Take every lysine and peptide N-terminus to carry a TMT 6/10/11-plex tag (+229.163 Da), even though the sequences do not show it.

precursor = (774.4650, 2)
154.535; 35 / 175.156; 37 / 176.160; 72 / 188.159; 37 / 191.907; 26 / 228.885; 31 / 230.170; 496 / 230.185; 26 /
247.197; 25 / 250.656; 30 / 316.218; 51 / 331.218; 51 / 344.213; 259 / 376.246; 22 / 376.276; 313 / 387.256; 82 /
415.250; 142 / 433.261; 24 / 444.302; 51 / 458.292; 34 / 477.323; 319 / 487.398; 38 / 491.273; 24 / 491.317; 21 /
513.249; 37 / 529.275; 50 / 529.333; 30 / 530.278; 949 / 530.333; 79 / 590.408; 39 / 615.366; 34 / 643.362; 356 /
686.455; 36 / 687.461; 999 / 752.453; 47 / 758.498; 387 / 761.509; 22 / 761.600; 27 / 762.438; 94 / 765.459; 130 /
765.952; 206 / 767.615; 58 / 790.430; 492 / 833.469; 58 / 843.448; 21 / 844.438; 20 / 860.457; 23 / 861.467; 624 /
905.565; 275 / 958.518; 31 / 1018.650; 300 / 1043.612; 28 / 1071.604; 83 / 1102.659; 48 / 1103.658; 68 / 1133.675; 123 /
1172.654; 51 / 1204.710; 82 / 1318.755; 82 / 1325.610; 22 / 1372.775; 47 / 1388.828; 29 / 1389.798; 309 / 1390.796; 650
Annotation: 376.276: y1 | 477.323: y2 | 590.408: y3 | 687.461: y4 | 758.498: y5 | 905.565: y6 | 1018.650: y7 | 1133.675: y8 | 1204.710: y9 | 344.213: b1 | 415.250: b2 | 530.278: b3 | 643.362: b4 | 790.430: b5 | 861.467: b6 | 958.518: b7 | 1071.604: b8 | 1172.654: b9 | 513.249: b3-NH3 | 844.438: b6-NH3 | 316.218: a1 | 387.256: a2 | 615.366: a4 | 762.438: a5 | 833.469: a6 | 1043.612: a8 | 765.459: precursor-H2O++ | 765.952: precursor-NH3++ | 230.170: whole tag
Candidate sequences:
1. NADLFAPITK | 99%
Modified residues: only the fixed ones | Bond coverage: 9 of 9 | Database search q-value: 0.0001 | Precursor neutral mass: 1546.915 Da

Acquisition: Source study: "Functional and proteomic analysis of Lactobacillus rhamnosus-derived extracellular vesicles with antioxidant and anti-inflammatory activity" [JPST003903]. Species sampled: Lacticaseibacillus rhamnosus. The sample: strain: BS-Pro-8 (KCTC 15876BP); material: bacterial vesicles (extracellular vesicles and cell-derived vesicles, pooled); method: TMT 6-plex, nano-LC C18, Orbitrap Exploris 480; tmt channels: extracellular vesicles and cell-derived vesicles. Digestion: trypsin. The spectra were recorded with HCD fragmentation.